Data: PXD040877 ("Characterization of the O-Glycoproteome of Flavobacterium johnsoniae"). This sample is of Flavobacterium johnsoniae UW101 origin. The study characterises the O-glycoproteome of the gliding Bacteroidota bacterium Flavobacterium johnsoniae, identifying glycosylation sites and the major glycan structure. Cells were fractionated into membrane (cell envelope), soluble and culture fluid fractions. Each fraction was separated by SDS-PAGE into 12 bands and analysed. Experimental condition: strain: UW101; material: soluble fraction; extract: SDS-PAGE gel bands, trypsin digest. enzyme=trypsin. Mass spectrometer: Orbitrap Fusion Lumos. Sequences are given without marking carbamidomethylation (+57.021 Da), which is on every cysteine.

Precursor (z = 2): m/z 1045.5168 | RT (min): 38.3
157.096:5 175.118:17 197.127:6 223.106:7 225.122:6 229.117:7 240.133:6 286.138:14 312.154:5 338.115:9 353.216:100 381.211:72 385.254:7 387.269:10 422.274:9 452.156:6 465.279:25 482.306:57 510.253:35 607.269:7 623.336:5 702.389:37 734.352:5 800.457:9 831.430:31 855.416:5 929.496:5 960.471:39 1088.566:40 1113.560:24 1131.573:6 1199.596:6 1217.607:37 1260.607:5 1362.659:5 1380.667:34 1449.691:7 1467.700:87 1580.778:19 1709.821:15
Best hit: (-17.03)-QLGVEISYEKEEGYPPIR [99%]
Modifications: cyclisation to pyroglutamate on the N-terminus
Formula: C95H144N22O31
Theoretical neutral mass: 2089.0368 Da
Backbone bonds with an ion: 13 of 17
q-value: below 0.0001
Protein's organism: Flavobacterium johnsoniae
Precursor neutral mass: 2089.019 Da
Residues whose order the peaks leave open: Q1-L2, G3-V4, G13-Y14, P16-I17
What each peak is: 175.118 (y(1)), 385.254 (y(3)), 482.306 (y(4)), 702.389 (y(6)), 831.430 (y(7)), 960.471 (y(8)), 1088.566 (y(9)), 1217.607 (y(10)), 1380.667 (y(11)), 1467.700 (y(12)), 734.352 (y(12)^2), 1580.778 (y(13)), 1709.821 (y(14)), 855.416 (y(14)^2), 225.122 (b(2)), 381.211 (b(4)), 510.253 (b(5)), 623.336 (b(6)), 465.279 (y(4)-NH3), 1199.596 (y(10)-H2O), 1362.659 (y(11)-H2O), 1449.691 (y(12)-H2O), 197.127 (a(2)), 353.216 (a(4)), 157.096 (internal GV), 229.117 (internal VE), 286.138 (internal GVE)